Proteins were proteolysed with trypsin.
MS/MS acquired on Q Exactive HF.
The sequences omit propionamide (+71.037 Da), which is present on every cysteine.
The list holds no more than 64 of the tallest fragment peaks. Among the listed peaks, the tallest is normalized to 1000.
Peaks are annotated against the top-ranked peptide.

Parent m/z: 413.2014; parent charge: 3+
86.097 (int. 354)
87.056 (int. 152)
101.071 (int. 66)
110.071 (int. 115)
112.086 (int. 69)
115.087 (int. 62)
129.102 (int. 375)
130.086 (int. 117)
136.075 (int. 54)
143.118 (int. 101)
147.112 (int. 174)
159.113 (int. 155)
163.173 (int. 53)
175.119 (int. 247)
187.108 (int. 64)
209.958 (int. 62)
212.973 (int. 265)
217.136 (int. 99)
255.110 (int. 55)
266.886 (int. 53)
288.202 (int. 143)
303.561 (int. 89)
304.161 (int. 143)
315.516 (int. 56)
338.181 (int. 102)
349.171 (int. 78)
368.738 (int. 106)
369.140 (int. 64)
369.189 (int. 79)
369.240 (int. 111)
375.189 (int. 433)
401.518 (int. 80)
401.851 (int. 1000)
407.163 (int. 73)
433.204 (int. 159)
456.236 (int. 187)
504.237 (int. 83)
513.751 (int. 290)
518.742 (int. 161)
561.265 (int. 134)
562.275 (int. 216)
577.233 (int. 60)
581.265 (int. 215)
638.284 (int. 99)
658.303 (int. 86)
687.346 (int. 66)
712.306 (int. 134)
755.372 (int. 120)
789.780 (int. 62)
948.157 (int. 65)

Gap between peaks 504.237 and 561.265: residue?
Taking the difference yields 57.028, in agreement with glycine (G), residue mass 57.021.

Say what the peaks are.
y1 175.119, y2 304.161, y3 433.204, y4 504.237, y5 561.265, y6 658.303, y7 755.372, y8²⁺ 456.236, y9²⁺ 513.751, y10²⁺ 562.275, y10³⁺ 375.189, y7-H2O²⁺ 369.189, a1 87.056, Imm-R-NH3 112.086

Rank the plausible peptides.
NPDRPPGAEER
Match probability: 0.99
Also possible: none found